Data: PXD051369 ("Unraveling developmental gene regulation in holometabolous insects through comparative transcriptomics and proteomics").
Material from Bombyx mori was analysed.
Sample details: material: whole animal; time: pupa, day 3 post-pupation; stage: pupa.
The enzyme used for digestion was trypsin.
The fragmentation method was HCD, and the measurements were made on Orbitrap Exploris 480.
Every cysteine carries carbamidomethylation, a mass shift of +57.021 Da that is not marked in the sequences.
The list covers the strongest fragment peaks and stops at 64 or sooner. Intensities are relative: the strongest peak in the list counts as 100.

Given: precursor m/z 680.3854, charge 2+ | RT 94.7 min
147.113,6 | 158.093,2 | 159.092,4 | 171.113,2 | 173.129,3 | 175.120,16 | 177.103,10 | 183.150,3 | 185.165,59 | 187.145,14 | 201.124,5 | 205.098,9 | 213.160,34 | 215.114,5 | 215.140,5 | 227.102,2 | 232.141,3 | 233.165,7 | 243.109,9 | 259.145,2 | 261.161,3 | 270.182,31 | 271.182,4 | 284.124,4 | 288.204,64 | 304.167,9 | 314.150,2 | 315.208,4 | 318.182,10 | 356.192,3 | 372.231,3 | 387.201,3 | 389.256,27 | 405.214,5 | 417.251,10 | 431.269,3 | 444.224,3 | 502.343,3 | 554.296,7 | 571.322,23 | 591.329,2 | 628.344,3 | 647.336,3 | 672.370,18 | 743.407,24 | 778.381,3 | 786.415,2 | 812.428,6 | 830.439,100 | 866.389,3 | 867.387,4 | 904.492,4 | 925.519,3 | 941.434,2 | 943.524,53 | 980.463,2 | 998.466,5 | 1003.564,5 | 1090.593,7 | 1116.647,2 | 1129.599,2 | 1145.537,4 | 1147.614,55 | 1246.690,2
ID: LVGFISATPADLR
P(correct): 99%
Chemical formula: C62H102N16O18
Calculated monoisotopic mass: 1358.7558 Da
Matched intensity: 83%
From protein: Glycylpeptide N-tetradecanoyltransferase (101735807, A0A8R2AJZ5)
Taxon: Bombyx mori
Residues whose order the peaks leave open: P9-D11
Marked peaks: 158.093 y1-NH3; 173.129 int(IS-CO); 175.120 y1; 177.103 int(GF-CO); 185.165 a2; 201.124 int(IS); 205.098 int(GF); 213.160 b2; 233.165 int(FI-CO); 261.161 int(FI); 270.182 b3; 284.124 int(PAD); 288.204 y2; 304.167 int(VGF); 318.182 int(GFI); 389.256 a4; 405.214 int(GFIS); 417.251 b4; 554.296 y5-NH3; 571.322 y5; 672.370 y6; 743.407 y7; 812.428 y8-H2O; 830.439 y8; 925.519 y9-H2O; 943.524 y9; 1090.593 y10; 1129.599 y11-H2O; 1147.614 y11; 1246.690 y12